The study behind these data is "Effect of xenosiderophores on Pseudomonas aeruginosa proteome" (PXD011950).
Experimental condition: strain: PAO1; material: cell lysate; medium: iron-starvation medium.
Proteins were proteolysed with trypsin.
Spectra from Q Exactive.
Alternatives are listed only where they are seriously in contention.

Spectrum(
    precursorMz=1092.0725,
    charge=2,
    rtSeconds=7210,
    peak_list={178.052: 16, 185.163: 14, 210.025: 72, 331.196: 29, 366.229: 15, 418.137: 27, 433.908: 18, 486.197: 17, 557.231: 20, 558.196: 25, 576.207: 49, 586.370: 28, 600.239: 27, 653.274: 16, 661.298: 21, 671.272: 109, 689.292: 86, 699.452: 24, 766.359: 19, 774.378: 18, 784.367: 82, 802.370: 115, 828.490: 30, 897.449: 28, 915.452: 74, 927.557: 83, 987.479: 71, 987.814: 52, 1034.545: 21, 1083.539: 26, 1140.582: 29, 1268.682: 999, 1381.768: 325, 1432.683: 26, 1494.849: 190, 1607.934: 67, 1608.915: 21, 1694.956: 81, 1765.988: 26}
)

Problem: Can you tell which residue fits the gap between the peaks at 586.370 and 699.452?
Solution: Taking the difference yields 113.082, in agreement with leucine or isoleucine (L/I), residue mass 113.084.

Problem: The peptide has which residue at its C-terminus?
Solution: Lysine (K).

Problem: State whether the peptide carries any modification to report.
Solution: No reportable modification.

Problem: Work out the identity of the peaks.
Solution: 331.196 y3, 586.370 y5, 699.452 y6, 828.490 y7, 927.557 y8, 1268.682 y11, 1381.768 y12, 1494.849 y13, 1607.934 y14, 1694.956 y15, 1765.988 y16, 1034.545 y20(2+), 418.137 b5, 576.207 b7, 689.292 b8, 802.370 b9, 915.452 b10, 558.196 b7-18, 671.272 b8-18, 784.367 b9-18, 897.449 b10-18, 661.298 a8, 774.378 a9, 1083.539 precursor-17(2+)

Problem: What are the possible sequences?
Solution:
* DGGGMASLLLPEDVEIRVPSK 99%